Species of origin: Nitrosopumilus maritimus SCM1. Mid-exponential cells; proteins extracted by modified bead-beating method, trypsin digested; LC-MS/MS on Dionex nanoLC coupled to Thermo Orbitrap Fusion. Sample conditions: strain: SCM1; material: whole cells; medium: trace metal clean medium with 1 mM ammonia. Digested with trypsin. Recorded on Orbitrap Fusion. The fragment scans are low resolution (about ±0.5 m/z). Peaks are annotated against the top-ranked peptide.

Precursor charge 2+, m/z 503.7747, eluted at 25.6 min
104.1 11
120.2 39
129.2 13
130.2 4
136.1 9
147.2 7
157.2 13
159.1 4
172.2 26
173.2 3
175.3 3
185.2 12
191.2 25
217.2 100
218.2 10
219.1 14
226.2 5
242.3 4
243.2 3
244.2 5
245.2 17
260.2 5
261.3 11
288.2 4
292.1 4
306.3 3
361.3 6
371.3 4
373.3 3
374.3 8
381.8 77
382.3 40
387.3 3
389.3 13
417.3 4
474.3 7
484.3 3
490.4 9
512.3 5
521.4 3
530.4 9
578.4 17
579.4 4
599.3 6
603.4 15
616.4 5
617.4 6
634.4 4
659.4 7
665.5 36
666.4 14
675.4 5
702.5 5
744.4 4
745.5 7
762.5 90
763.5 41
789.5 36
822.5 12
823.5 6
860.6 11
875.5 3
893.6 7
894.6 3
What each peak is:
120.2,immonium F
129.2,y1-H2O
147.2,y1
217.2,a2
244.2,y2-NH3
245.2,b2
261.3,y2
374.3,y3
381.8,y7++
521.4,y4
578.4,y5
579.4,y5 iso1
665.5,y6
666.4,y6 iso1
744.4,y7-H2O
745.5,y7-NH3
762.5,y7
763.5,y7 iso1
860.6,b8
875.5,y8
Ranked matches:
* MLPSGFLNK | 99%
Modified residues: none | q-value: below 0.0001 | Protein's organism: Nitrosopumilus maritimus | Precursor neutral mass: 1005.535 Da